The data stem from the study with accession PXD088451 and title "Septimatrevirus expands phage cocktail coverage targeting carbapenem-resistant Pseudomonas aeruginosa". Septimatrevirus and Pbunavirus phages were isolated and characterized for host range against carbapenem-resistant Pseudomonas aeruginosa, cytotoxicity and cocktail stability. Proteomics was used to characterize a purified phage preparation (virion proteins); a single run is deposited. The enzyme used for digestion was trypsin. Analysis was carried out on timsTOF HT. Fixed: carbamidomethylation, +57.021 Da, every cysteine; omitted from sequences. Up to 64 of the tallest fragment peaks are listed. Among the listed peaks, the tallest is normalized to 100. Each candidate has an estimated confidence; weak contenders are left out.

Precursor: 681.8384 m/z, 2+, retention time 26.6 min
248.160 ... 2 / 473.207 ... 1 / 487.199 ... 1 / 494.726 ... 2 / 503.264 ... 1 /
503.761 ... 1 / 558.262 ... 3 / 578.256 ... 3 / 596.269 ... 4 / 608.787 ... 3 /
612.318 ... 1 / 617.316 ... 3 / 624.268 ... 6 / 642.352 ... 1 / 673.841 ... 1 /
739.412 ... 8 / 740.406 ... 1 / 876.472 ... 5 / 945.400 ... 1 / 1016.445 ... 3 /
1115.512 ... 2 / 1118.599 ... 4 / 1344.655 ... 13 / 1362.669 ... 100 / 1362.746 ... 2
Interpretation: EDLEHPSHAVTK [99%]
Modified residues: none; Calculated mass: 1361.6575 Da; Precursor error: +3.4 ppm; Matched intensity: 87%; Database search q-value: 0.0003; Residues whose order the peaks leave open: S7-H8
Peak labels: y2 at 248.160; y6 at 642.352; y7 at 739.412; y8 at 876.472; y9++ at 503.264; y10 at 1118.599; y11++ at 617.316; b4 at 487.199; b5 at 624.268; b8 at 945.400; b8++ at 473.207; b9 at 1016.445; b10 at 1115.512; b10++ at 558.262; b11++ at 608.787; a5 at 596.269; parent at 1362.669; y9++ M+1 at 503.761